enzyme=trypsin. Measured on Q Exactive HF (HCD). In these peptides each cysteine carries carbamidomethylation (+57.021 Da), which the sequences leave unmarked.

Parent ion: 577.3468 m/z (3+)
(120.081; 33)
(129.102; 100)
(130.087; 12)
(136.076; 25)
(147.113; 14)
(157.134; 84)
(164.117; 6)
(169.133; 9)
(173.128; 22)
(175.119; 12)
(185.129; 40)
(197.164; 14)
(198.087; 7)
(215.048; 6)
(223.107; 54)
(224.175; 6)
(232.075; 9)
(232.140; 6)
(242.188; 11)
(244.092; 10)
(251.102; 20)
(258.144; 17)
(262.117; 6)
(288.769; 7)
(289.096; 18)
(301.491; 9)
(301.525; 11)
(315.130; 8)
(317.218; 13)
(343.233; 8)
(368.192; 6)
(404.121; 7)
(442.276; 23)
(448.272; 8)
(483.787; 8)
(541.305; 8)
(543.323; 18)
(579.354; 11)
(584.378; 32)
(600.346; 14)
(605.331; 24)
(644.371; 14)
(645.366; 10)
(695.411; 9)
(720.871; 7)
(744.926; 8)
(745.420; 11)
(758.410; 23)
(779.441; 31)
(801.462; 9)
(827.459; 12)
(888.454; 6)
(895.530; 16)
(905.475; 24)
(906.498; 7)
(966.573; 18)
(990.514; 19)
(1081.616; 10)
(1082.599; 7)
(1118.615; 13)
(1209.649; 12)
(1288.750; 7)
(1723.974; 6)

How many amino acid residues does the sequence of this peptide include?
16 residues long.

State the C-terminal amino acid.
K, that is, lysine.

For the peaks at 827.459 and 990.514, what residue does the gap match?
That is a gap of 163.055, so it matches tyrosine (Y) (residue mass 163.063).

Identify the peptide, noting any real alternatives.
KITVGIKYDQPGLGLK
Probability correct: 0.99

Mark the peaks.
129.102: y1-18
130.087: y1-17
136.076: immonium Y
147.113: y1
224.175: b2-18
242.188: b2
317.218: y3
343.233: b3
584.378: y6
695.411: y7-17
744.926: y14(2+)
801.462: y15(2+)
827.459: y8
990.514: y9
1118.615: y10
1288.750: y12

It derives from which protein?
Glutamate ABC transporter substrate-binding protein (OGH68_27325, A0ABY6ICR7), residues 40 to 55.

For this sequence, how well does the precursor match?
Against the calculated m/z of 577.3452, the error is +2.8 ppm.

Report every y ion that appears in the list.
y1, y3, y6, y8, y9, y10, y12, y14 and y15.